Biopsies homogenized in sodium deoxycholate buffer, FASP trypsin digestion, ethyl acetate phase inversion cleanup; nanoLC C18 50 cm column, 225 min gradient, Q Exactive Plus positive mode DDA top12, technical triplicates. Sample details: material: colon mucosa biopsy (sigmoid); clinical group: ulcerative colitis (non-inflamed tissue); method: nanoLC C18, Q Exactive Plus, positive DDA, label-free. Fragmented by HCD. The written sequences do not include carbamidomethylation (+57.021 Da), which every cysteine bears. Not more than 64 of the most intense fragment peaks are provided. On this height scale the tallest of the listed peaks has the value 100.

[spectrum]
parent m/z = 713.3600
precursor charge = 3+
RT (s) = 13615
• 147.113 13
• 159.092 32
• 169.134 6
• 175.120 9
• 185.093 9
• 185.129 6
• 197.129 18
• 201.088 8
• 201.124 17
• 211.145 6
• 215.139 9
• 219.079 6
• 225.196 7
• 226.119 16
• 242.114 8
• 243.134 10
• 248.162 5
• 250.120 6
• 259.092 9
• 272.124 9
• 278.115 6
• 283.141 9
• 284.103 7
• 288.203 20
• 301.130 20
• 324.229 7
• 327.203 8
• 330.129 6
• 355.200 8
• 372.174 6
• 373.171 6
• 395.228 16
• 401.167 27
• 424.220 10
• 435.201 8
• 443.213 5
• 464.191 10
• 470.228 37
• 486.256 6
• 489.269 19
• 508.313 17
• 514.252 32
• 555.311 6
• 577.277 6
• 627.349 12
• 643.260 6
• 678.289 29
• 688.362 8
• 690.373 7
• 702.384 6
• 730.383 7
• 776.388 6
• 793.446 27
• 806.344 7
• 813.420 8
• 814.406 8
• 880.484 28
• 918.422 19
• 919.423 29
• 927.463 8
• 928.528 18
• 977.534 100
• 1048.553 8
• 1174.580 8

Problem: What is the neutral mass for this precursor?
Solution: 2137.058 Da, calculated as (m/z − 1.00728) × 3.

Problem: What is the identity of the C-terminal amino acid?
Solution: That is lysine (K).

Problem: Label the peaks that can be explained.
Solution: y1 +K = 147.113 | y2 +T = 248.162 | y3 +F = 395.228 | y4 +I = 508.313 | y7 +GID = 793.446 | y8 +S = 880.484 | y9 +P = 977.534 | y9^2 = 489.269 | y10 +A = 1048.553 | b3 +AAE = 272.124 | b4 +E = 401.167 | b5 +I = 514.252 | b7 +IW = 813.420 | b8 +N = 927.463 | a4 = 373.171 | a5 = 486.256 | int(PS) = 185.093 | int(AE) = 201.088 | int(EI-28) = 215.139 | int(PSG) = 242.114 | int(EI) = 243.134 | int(NY-28) = 250.120 | int(EE) = 259.092 | int(NY) = 278.115 | int(WN) = 301.130 | int(AEE) = 330.129 | int(PSGI) = 355.200 | int(EEI) = 372.174 | int(AEEI) = 443.213 | int(WNY) = 464.191 | int(PSGID) = 470.228 | int(IWNY) = 577.277 | immonium W = 159.092

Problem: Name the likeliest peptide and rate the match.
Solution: AAEEIIWNYAPSGIDIFTK
Estimated confidence: 90%
Could also be: none close

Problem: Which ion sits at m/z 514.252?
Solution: Peak m/z 514.252 -> b5: the first 5 residues (AAEEI), charge 1+.